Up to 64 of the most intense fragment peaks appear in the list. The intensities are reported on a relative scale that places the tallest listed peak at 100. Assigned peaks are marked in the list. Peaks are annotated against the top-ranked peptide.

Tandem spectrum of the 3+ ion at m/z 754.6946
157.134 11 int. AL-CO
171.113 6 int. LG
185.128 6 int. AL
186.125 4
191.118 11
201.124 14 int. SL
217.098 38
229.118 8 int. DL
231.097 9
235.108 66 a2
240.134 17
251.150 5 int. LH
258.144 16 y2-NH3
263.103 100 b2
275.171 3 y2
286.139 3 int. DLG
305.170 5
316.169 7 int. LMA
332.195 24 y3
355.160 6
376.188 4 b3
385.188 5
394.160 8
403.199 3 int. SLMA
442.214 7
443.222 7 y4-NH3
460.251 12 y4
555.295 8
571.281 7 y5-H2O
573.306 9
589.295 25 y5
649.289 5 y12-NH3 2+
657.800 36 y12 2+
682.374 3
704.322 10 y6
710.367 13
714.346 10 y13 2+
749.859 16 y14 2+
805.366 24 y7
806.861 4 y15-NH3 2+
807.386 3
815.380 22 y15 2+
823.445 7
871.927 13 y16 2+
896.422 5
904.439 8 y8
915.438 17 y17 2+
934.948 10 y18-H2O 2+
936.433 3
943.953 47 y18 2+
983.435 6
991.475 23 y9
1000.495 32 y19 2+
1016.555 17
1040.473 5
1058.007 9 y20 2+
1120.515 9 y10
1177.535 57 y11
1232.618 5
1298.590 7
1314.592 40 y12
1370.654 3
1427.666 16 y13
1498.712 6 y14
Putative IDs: {"FDLGSLMALHGESVTDEQGQK": "very strong"}
Mods: none
Precursor mass error: -0.6 ppm
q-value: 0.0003
Organism: Verticillium dahliae

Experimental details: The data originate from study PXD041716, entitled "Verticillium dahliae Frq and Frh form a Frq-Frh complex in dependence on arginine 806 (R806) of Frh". This sample is of Verticillium dahliae JR2 origin. Recorded for this sample: strain: JR2; material: mycelium; medium: simulated xylem medium (liquid); time: 2 days. Proteins were subjected to digestion with trypsin. Tandem mass spectra were obtained on Q Exactive HF by means of HCD fragmentation.